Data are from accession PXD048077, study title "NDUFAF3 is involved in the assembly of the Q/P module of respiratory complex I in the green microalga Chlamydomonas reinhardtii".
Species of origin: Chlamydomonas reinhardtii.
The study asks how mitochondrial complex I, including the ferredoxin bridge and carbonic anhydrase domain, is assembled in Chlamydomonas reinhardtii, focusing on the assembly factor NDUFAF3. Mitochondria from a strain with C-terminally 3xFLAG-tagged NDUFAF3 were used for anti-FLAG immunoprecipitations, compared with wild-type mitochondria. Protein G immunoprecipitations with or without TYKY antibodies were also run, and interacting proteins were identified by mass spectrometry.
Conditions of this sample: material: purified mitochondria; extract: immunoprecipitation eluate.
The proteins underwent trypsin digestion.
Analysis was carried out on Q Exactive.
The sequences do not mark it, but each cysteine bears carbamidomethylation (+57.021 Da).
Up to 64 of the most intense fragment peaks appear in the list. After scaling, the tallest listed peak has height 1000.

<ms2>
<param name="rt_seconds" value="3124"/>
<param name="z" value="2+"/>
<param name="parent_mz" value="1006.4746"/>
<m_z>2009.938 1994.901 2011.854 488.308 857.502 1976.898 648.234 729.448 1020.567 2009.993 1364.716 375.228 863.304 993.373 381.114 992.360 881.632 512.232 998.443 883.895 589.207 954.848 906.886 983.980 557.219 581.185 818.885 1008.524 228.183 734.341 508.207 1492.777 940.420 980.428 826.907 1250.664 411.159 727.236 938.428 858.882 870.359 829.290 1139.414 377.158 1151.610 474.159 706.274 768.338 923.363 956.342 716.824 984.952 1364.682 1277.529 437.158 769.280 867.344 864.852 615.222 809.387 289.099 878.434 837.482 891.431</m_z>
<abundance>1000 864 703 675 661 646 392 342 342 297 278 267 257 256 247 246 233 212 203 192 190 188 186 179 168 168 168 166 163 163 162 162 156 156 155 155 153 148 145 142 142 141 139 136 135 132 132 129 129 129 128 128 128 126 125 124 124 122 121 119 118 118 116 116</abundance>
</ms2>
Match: ETECQNTEYQQLLDIK
Confidence in the match: 0.99
PTMs: only the fixed ones
Chemical formula: C84H134N22O33S
Theoretical neutral mass: 2010.9204 Da
Matched intensity: 29%
Backbone bonds with an ion: 11 of 15
Protein match: Keratin, type I cytoskeletal 10 (KRT10, P13645)
Taxon: Homo sapiens
Observed mass: 2010.935 Da
Specificity: one end was not made by the enzyme
Residues the ladder does not order: E1-T2, Q11-L12, D14-K16
Peaks accounted for:
375.228 → y3
488.308 → y4
508.207 → int NTEY
648.234 → b5
729.448 → y6
826.907 → y13(2+)
857.502 → y7
863.304 → b7
891.431 → y14(2+)
992.360 → b8
1020.567 → y8
1250.664 → y10
1364.716 → y11
1492.777 → y12